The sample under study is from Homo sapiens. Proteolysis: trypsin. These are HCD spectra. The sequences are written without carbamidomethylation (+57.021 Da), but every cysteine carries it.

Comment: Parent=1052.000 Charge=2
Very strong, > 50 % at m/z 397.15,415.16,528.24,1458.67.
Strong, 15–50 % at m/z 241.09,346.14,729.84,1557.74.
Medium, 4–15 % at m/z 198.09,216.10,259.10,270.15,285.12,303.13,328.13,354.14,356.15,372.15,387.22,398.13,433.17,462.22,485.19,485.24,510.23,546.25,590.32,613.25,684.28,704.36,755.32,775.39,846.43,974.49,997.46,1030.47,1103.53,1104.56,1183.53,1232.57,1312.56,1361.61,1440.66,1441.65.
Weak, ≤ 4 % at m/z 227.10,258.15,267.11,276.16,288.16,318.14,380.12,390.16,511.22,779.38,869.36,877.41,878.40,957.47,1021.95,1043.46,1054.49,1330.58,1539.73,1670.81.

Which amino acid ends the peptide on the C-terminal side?
Lysine (K).

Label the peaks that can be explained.
198.09 is internal-QS-H2O; 216.10 is internal-QS; 227.10 is internal-PE; 241.09 is b2-H2O; 258.15 is y2-H2O; 259.10 is b2; 270.15 is internal-SSI-H2O; 276.16 is y2; 285.12 is internal-QSS-H2O; 288.16 is internal-SSI; 303.13 is internal-QSS; 318.14 is a3; 328.13 is b3-H2O; 346.14 is b3; 356.15 is internal-PEE; 387.22 is internal-SSIV; 415.16 is b4-H2O; 433.17 is b4; 462.22 is y4; 485.19 is internal-PEEE; 528.24 is b5-H2O; 546.25 is b5; 590.32 is y5; 613.25 is internal-PEEEQ; 684.28 is internal-PEEEQA; 704.36 is y6; 729.84 is y13 2+; 775.39 is y7; 779.38 is y14 2+; 846.43 is y8; 957.47 is y9-NH3; 974.49 is y9; 1103.53 is y10; 1232.57 is y11; 1361.61 is y12; 1440.66 is y13-H2O; 1441.65 is y13-NH3; 1458.67 is y13; 1539.73 is y14-H2O; 1557.74 is y14; 1670.81 is y15

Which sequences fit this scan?
[Carbamyl]-SQSSIVPEEEQAANKGEEK - 0.99

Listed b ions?
b2, b3, b4 and b5.

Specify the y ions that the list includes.
y2, y4, y5, y6, y7, y8, y9, y10, y11, y12, y13, y14 and y15.

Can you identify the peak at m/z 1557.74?
The signal at m/z 1557.74 corresponds to y14, namely the last 14 residues (VPEEEQAANKGEEK), charge 1+.

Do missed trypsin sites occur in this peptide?
The enzyme failed to cut after K15, giving a count of 1.